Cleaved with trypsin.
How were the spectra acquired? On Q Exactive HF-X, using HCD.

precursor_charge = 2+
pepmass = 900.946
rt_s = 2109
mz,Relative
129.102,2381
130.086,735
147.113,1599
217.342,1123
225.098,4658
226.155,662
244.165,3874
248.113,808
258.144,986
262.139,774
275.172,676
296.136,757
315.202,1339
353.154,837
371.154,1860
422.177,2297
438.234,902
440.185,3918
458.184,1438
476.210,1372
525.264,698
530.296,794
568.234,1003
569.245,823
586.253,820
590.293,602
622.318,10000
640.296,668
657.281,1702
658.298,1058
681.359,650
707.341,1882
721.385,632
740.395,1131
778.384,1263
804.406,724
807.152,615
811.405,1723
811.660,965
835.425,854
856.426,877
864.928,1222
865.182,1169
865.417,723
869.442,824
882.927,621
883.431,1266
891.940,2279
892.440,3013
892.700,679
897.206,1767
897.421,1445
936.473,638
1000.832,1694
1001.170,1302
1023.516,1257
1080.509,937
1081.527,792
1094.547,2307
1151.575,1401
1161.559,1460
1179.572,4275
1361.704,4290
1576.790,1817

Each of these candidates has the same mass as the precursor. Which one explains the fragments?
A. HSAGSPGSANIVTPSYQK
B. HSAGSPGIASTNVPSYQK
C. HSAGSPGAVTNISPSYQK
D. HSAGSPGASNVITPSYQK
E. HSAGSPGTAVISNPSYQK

Answer: B (HSAGSPGIASTNVPSYQK).

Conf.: 0.99
Annotated peaks: 622.318 [y5], 225.098 [b2], 1361.704 [y13], 1179.572 [b13], 440.185 [b5], 892.440 [p-NH3++], 129.102 [y1-H2O], 1094.547 [y10], 422.177 [b5-H2O], 891.940 [p-H2O++], 707.341 [b8], 1576.790 [y16], 147.113 [y1], 1161.559 [b13-H2O], 1151.575 [a13], 476.210 [internal PSYQ], 778.384 [b9], 1023.516 [y9], 258.144 [y2-NH3], 1080.509 [b12], 438.234 [y3], 835.425 [y7], 353.154 [b4], 296.136 [b3], 130.086 [y1-NH3], 865.417 [b10], 525.264 [y4], 275.172 [y2], 681.359 [y13++], 936.473 [y8], 721.385 [y6], 590.293 [b13++]